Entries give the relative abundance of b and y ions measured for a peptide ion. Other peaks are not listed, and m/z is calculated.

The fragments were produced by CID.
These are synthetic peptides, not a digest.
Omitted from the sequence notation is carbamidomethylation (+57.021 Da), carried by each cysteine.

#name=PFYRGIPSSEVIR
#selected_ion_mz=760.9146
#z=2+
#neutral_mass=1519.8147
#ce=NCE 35
245.128 [5] = b2,
288.203 [2] = y2,
367.703 [1] = b6^2,
387.271 [22] = y3,
394.219 [1] = y7^2,
408.192 [4] = b3,
416.229 [1] = b7^2,
459.745 [1] = b8^2,
479.272 [1] = y9^2,
503.261 [2] = b9^2,
516.314 [2] = y4,
557.322 [5] = y10^2,
564.293 [22] = b4,
567.783 [19] = b10^2,
603.346 [10] = y5,
617.317 [13] = b11^2,
621.314 [8] = b5,
638.854 [18] = y11^2,
690.378 [11] = y6,
712.388 [13] = y12^2,
734.398 [38] = b6,
787.431 [100] = y7,
831.451 [2] = b7,
900.515 [13] = y8,
918.483 [3] = b8,
957.536 [83] = y9,
1005.515 [4] = b9,
1113.637 [1] = y10,
1134.558 [52] = b10,
1233.626 [22] = b11,
1276.701 [1] = y11,
1346.710 [28] = b12

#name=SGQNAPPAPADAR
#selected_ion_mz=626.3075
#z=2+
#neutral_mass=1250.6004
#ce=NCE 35
246.156 [3] = y2,
273.119 [2] = b3,
349.185 [1] = y7^2,
361.183 [1] = y3,
387.162 [2] = b4,
397.711 [3] = y8^2,
432.220 [1] = y4,
433.230 [1] = y9^2,
458.199 [44] = b5,
490.251 [1] = y10^2,
529.273 [15] = y5,
554.281 [2] = y11^2,
555.252 [2] = b6,
582.791 [1] = y12^2,
600.310 [1] = y6,
652.305 [1] = b7,
697.363 [4] = y7,
723.342 [12] = b8,
794.416 [100] = y8,
820.395 [1] = b9,
865.453 [5] = y9,
891.432 [1] = b10,
979.496 [3] = y10,
1006.459 [5] = b11,
1077.496 [1] = b12

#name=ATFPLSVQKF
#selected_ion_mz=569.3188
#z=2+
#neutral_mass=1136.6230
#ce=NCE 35
166.086 [3] = y1,
173.092 [2] = b2,
294.181 [11] = y2,
320.160 [2] = b3,
361.216 [1] = y6^2,
409.742 [16] = y7^2,
417.213 [2] = b4,
422.240 [8] = y3,
483.276 [100] = y8^2,
486.779 [15] = b9^2,
521.308 [6] = y4,
530.297 [7] = b5,
533.800 [4] = y9^2,
608.340 [11] = y5,
617.329 [6] = b6,
716.398 [4] = b7,
721.424 [5] = y6,
818.477 [84] = y7,
844.456 [12] = b8,
965.545 [16] = y8,
972.551 [10] = b9,
1066.593 [1] = y9

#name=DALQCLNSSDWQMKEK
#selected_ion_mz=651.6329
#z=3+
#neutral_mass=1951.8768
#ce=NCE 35
187.071 [1] = b2,
268.149 [1] = y4^2,
276.155 [1] = y2,
300.155 [8] = b3,
332.178 [1] = y5^2,
404.250 [1] = y3,
425.218 [3] = y6^2,
428.214 [3] = b4,
526.247 [2] = y8^2,
535.291 [1] = y4,
569.763 [3] = y9^2,
588.245 [5] = b5,
626.785 [19] = y10^2,
663.349 [1] = y5,
683.327 [16] = y11^2,
701.329 [2] = b6,
763.342 [74] = y12^2,
815.372 [2] = b7,
827.372 [100] = y13^2,
839.372 [2] = b14^2,
849.429 [3] = y6,
883.914 [43] = y14^2,
902.404 [1] = b8,
903.893 [2] = b15^2,
919.432 [1] = y15^2,
964.456 [1] = y7,
989.436 [1] = b9,
1051.488 [1] = y8,
1104.463 [1] = b10,
1138.520 [1] = y9,
1290.542 [1] = b11,
1365.647 [1] = y11,
1549.641 [1] = b13

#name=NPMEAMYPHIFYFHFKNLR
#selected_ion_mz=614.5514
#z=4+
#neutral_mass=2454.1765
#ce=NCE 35
175.119 [1] = y1,
212.103 [6] = b2,
272.161 [1] = y6^3,
288.203 [1] = y2,
321.184 [2] = y7^3,
339.208 [5] = y5^2,
343.143 [11] = b3,
375.538 [1] = y8^3,
402.246 [4] = y3,
407.738 [6] = y6^2,
424.561 [1] = y9^3,
462.256 [3] = y10^3,
472.186 [11] = b4,
481.272 [4] = y7^2,
530.341 [7] = y4,
536.223 [10] = b9^2,
540.293 [68] = y12^3,
543.223 [8] = b5,
592.765 [11] = b10^2,
594.647 [25] = y13^3,
636.338 [27] = y9^2,
666.299 [3] = b11^2,
674.264 [5] = b6,
677.409 [10] = y5,
685.320 [3] = b16^3,
692.880 [35] = y10^2,
705.021 [100] = y16^3,
723.334 [2] = b17^3,
747.831 [2] = b12^2,
748.701 [87] = y17^3,
761.409 [5] = y11^2,
781.052 [12] = y18^3,
809.936 [48] = y12^2,
814.468 [16] = y6,
821.365 [12] = b13^2,
837.327 [4] = b7,
891.467 [15] = y13^2,
934.380 [2] = b8,
956.988 [10] = y14^2,
961.537 [1] = y7,
963.429 [1] = b15^2,
1027.476 [1] = b16^2,
1057.027 [2] = y16^2,
1071.439 [1] = b9,
1122.548 [1] = y17^2,
1124.600 [1] = y8,
1141.040 [1] = b18^2,
1271.668 [1] = y9

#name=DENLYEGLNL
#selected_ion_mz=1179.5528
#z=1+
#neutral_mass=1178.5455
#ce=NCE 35
359.120 [1] = b3,
359.229 [1] = y3,
416.250 [1] = y4,
472.204 [4] = b4,
545.293 [12] = y5,
635.267 [8] = b5,
708.356 [17] = y6,
764.310 [25] = b6,
821.331 [13] = b7,
821.440 [13] = y7,
934.415 [100] = b8,
935.483 [16] = y8,
1048.458 [69] = b9,
1064.526 [11] = y9

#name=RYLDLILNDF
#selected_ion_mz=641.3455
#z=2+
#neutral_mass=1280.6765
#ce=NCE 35
281.113 [14] = y2,
320.172 [1] = b2,
331.187 [1] = b5^2,
387.729 [1] = b6^2,
395.156 [21] = y3,
433.256 [7] = b3,
444.271 [6] = b7^2,
501.293 [6] = b8^2,
508.240 [65] = y4,
548.283 [6] = b4,
558.806 [92] = b9^2,
621.324 [13] = y5,
661.367 [24] = b5,
734.408 [3] = y6,
774.451 [100] = b6,
849.435 [3] = y7,
887.535 [47] = b7,
1001.578 [23] = b8,
1116.605 [16] = b9

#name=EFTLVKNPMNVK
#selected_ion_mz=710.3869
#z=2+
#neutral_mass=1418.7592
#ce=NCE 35
246.181 [5] = y2,
277.118 [3] = b2,
351.684 [1] = y6^2,
359.710 [1] = b6^2,
360.224 [35] = y3,
378.166 [10] = b3,
415.731 [4] = y7^2,
416.732 [1] = b7^2,
465.258 [3] = b8^2,
465.265 [3] = y8^2,
491.250 [14] = b4,
491.265 [14] = y4,
521.807 [10] = y9^2,
530.778 [1] = b9^2,
572.331 [58] = y10^2,
587.800 [2] = b10^2,
588.317 [48] = y5,
590.318 [19] = b5,
637.334 [5] = b11^2,
645.866 [25] = y11^2,
702.360 [87] = y6,
718.413 [1] = b6,
830.455 [100] = y7,
832.456 [16] = b7,
929.509 [53] = b8,
929.524 [53] = y8,
1042.608 [17] = y9,
1060.550 [7] = b9,
1143.655 [9] = y10,
1174.593 [7] = b10,
1273.661 [8] = b11,
1290.724 [1] = y11

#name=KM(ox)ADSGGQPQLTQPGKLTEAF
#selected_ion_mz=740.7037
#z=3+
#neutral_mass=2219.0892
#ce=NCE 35
237.123 [4] = y2,
275.121 [1] = b5^2,
276.138 [1] = b2,
332.142 [1] = b7^2,
347.175 [1] = b3,
366.166 [2] = y3,
383.211 [1] = y7^2,
396.171 [3] = b8^2,
431.737 [4] = y8^2,
444.698 [1] = b9^2,
462.202 [1] = b4,
467.214 [3] = y4,
508.727 [3] = b10^2,
546.290 [2] = y10^2,
549.234 [1] = b5,
565.269 [14] = b11^2,
580.298 [2] = y5,
602.832 [2] = y11^2,
615.793 [10] = b12^2,
663.277 [2] = b7,
666.862 [1] = y12^2,
679.822 [100] = b13^2,
708.393 [2] = y6,
715.388 [18] = y13^2,
756.859 [1] = b15^2,
765.414 [1] = y7,
779.417 [1] = y14^2,
791.335 [15] = b8,
820.907 [9] = b16^2,
836.439 [1] = y16^2,
862.467 [49] = y8,
877.449 [20] = b17^2,
888.388 [1] = b9,
927.973 [23] = b18^2,
937.468 [1] = y18^2,
990.525 [6] = y9,
992.494 [64] = b19^2,
1016.447 [2] = b10,
1028.012 [45] = b20^2,
1046.504 [1] = y20^2,
1091.573 [5] = y10,
1129.531 [2] = b11,
1204.657 [1] = y11,
1230.578 [1] = b12,
1332.716 [1] = y12,
1358.637 [3] = b13,
1429.769 [1] = y13,
1614.849 [1] = y15

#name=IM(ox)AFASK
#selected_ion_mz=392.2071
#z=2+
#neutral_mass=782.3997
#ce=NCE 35
147.113 [2] = y1,
234.145 [4] = y2,
261.127 [14] = b2,
262.147 [1] = y5^2,
305.182 [4] = y3,
332.164 [6] = b3,
335.665 [5] = y6^2,
452.250 [10] = y4,
479.232 [2] = b4,
523.287 [100] = y5,
550.269 [2] = b5,
637.301 [1] = b6,
670.323 [32] = y6

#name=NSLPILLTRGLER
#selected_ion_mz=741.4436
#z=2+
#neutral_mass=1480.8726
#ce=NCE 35
304.162 [3] = y2,
315.166 [22] = b3,
366.212 [2] = y6^2,
412.219 [4] = b4,
417.246 [3] = y3,
422.754 [2] = y7^2,
474.267 [38] = y4,
479.296 [9] = y8^2,
525.303 [3] = b5,
533.324 [1] = b10^2,
584.364 [100] = y10^2,
630.368 [4] = y5,
638.387 [4] = b6,
640.906 [33] = y11^2,
654.388 [2] = b12^2,
684.422 [20] = y12^2,
731.416 [15] = y6,
751.471 [2] = b7,
844.500 [12] = y7,
852.519 [1] = b8,
957.584 [8] = y8,
1008.620 [23] = b9,
1065.641 [2] = b10,
1070.668 [4] = y9,
1167.721 [31] = y10,
1178.726 [10] = b11,
1280.805 [8] = y11,
1307.768 [95] = b12

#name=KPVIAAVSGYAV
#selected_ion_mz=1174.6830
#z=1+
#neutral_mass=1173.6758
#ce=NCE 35
409.208 [1] = y4,
438.307 [1] = b4,
496.240 [1] = y5,
509.345 [5] = b5,
580.382 [8] = b6,
595.309 [1] = y6,
666.346 [1] = y7,
679.450 [27] = b7,
737.383 [1] = y8,
766.482 [16] = b8,
823.504 [12] = b9,
850.467 [1] = y9,
949.535 [1] = y10,
986.567 [100] = b10,
1046.588 [1] = y11,
1057.604 [94] = b11

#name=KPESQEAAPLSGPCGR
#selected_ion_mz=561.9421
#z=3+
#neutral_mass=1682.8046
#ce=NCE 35
175.119 [1] = y1,
196.589 [1] = y3^2,
226.155 [1] = b2,
232.140 [1] = y2,
245.116 [3] = y4^2,
273.626 [2] = y5^2,
317.142 [4] = y6^2,
350.169 [1] = b6^2,
355.198 [1] = b3,
373.684 [1] = y7^2,
385.688 [4] = b7^2,
392.171 [1] = y3,
421.206 [13] = b8^2,
422.211 [100] = y8^2,
442.230 [1] = b4,
457.729 [7] = y9^2,
469.733 [6] = b9^2,
489.224 [20] = y4,
493.248 [1] = y10^2,
526.275 [17] = b10^2,
546.245 [34] = y5,
569.791 [4] = b11^2,
570.288 [1] = b5,
598.301 [19] = b12^2,
633.277 [21] = y6,
665.314 [1] = y13^2,
699.331 [2] = b6,
726.843 [2] = b14^2,
729.836 [1] = y14^2,
746.361 [3] = y7,
770.368 [6] = b7,
778.362 [1] = y15^2,
841.405 [52] = b8,
843.414 [28] = y8,
914.451 [1] = y9,
938.458 [1] = b9,
985.488 [1] = y10,
1051.542 [2] = b10,
1138.574 [1] = b11,
1195.595 [1] = b12

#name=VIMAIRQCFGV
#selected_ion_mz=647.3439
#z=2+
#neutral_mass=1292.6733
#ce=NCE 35
213.160 [11] = b2,
322.176 [20] = y3,
344.200 [12] = b3,
415.237 [25] = b4,
440.229 [2] = y7^2,
482.207 [22] = y4,
486.760 [14] = b8^2,
528.321 [31] = b5,
541.268 [100] = y9^2,
560.294 [52] = b9^2,
588.804 [72] = b10^2,
597.810 [15] = y10^2,
610.265 [34] = y5,
684.423 [29] = b6,
766.366 [63] = y6,
812.481 [29] = b7,
879.451 [37] = y7,
950.488 [35] = y8,
972.512 [54] = b8,
1081.528 [47] = y9,
1119.580 [18] = b9,
1176.602 [4] = b10,
1194.612 [2] = y10